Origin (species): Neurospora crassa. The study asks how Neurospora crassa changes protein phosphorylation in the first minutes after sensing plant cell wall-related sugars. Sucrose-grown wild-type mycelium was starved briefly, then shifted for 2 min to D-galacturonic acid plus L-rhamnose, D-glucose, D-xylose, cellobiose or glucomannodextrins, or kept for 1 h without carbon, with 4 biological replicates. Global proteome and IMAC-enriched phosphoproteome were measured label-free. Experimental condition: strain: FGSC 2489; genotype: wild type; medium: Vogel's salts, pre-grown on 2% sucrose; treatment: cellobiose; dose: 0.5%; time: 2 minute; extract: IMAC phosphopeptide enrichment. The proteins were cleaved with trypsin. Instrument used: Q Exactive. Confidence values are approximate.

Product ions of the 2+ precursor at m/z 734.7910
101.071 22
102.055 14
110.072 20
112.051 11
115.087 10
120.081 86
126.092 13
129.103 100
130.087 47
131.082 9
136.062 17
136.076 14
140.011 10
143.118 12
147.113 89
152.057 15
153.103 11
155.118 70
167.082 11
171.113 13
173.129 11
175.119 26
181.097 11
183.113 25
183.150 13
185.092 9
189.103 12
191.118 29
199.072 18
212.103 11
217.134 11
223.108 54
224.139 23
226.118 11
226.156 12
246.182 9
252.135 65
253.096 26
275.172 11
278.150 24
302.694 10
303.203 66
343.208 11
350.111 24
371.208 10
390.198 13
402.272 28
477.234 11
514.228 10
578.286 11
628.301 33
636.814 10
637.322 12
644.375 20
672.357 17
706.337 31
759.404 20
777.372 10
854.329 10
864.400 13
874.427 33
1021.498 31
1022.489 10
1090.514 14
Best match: S(+79.97)LS(+79.97)FDDNQVGVK
Assignment confidence: 0.99
Error: -0.7 ppm | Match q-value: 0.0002 | Protein's organism: Neurospora crassa | Neutral mass: 1467.567 Da | Order taken from the database: S1-S3, N7-Q8
Annotation: y1 147.113 | y2 246.182 | y3 303.203 | y4 402.272 | y6 644.375 | y7 759.404 | y8 874.427 | y9 1021.498 | y1-H2O 129.103 | y1-NH3 130.087 | y10-H3PO4 1090.514 | b2-H3PO4 183.113 | b3-H3PO4 350.111 | a1 140.011 | a2 253.096 | immonium Q 101.071 | immonium F 120.081